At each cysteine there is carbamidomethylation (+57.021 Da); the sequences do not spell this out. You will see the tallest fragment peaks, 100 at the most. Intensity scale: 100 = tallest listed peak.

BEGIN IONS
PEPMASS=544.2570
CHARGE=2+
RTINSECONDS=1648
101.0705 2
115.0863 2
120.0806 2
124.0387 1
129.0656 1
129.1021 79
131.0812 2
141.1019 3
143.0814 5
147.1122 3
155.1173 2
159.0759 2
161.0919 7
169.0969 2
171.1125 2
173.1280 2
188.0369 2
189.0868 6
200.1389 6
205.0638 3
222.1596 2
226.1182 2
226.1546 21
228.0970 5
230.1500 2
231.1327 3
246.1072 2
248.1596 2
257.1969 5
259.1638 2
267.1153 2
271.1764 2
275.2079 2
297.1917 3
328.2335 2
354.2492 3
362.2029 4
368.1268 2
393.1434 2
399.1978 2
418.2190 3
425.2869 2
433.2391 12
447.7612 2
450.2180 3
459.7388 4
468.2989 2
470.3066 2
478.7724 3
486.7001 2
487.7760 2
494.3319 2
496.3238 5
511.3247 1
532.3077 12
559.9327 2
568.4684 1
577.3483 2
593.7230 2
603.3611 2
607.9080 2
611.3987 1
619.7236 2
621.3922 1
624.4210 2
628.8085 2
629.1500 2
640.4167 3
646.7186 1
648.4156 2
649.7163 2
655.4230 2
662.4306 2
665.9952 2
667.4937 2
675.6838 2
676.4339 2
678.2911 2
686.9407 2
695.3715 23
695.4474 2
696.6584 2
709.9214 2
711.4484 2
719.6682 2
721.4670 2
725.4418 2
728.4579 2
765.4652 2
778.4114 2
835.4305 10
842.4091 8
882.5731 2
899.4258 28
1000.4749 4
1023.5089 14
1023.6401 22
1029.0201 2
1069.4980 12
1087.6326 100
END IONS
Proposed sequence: STGM[Oxidation]YVANTK (99%)
Mods: oxidation on M4; Theoretical neutral mass: 1086.5016 Da; From protein: E3 ubiquitin-protein ligase UBR4 (UBR4, Q5T4S7); Stretches of unproven order: none
Assigned peaks: 129.1021 -> y1-H2O, 147.1122 -> y1, 161.0919 -> a2, 189.0868 -> b2, 228.0970 -> b3-H2O, 230.1500 -> y2-H2O, 231.1327 -> y2-NH3, 246.1072 -> b3, 248.1596 -> y2, 362.2029 -> y3, 368.1268 -> int(GM[Oxidation]Y), 393.1434 -> b4, 418.2190 -> y8-CH4SO^2+, 433.2391 -> y4, 450.2180 -> y8^2+, 532.3077 -> y5, 695.3715 -> y6, 778.4114 -> y7-CH4SO, 835.4305 -> y8-CH4SO, 842.4091 -> y7, 899.4258 -> y8, 1000.4749 -> y9

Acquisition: The sample is from Homo sapiens. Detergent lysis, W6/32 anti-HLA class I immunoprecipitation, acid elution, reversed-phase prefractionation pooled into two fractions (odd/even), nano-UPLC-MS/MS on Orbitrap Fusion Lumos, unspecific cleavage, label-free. Which protease was used? None; the peptides were measured undigested. Mass spectrometer: Orbitrap Fusion Lumos.